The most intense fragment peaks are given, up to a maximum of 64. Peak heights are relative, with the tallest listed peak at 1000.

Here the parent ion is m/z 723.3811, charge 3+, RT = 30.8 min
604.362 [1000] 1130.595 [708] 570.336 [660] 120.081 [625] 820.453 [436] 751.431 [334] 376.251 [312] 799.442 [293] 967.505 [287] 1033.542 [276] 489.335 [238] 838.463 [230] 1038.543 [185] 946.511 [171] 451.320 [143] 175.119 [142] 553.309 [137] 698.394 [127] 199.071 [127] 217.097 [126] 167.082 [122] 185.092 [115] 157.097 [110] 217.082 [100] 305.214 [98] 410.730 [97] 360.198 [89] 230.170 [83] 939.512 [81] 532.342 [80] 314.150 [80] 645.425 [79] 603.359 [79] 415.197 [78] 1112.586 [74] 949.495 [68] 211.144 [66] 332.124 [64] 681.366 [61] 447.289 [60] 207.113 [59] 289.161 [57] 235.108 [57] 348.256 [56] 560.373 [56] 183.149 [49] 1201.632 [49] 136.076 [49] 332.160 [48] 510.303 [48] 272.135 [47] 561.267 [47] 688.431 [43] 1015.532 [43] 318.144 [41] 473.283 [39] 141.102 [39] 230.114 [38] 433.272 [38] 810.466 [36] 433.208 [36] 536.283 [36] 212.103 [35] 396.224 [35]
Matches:
- [TMTpro]-ALDFSEAPSFTQPLANR | 0.99
Modifications: a TMTpro tag on the N-terminus | Molecular formula: C91[13C]7H151N23[15N]2O30 | Precursor error: -0.9 ppm | Bond coverage: 16 of 16 | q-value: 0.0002 | Organism: Mus musculus | Residues whose order the peaks leave open: none
Fragment matches: {"120.081": "immonium F", "157.097": "int. PS-28", "167.082": "int. PS-18", "175.119": "y1", "183.149": "int. PL-28", "185.092": "int. PS", "199.071": "int. SE-18", "207.113": "int. FS-28", "211.144": "int. PL", "212.103": "int. TQ-18", "217.082": "int. SE", "217.097": "int. FS-18", "230.114": "int. TQ", "235.108": "int. FS", "272.135": "y2-17", "289.161": "y2", "305.214": "intact tag", "314.150": "int. PSF-18", "332.160": "int. PSF", "348.256": "a1", "360.198": "y3", "376.251": "b1", "396.224": "int. PLAN", "433.208": "int. PSFT", "473.283": "y4", "489.335": "b2", "553.309": "y5-17", "561.267": "int. PSFTQ", "570.336": "y5", "604.362": "b3", "681.366": "y6-17", "698.394": "y6", "751.431": "b4", "799.442": "y7", "810.466": "a5", "820.453": "b5-18", "838.463": "b5", "939.512": "a6", "946.511": "y8", "949.495": "b6-18", "967.505": "b6", "1015.532": "y9-18", "1033.542": "y9", "1038.543": "b7", "1112.586": "y10-18", "1130.595": "y10", "1201.632": "y11"}

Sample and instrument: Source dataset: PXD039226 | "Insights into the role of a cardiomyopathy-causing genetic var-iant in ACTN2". Sample organism: Mus musculus. Peptides were produced with trypsin as the protease. The instrument was Q Exactive HF.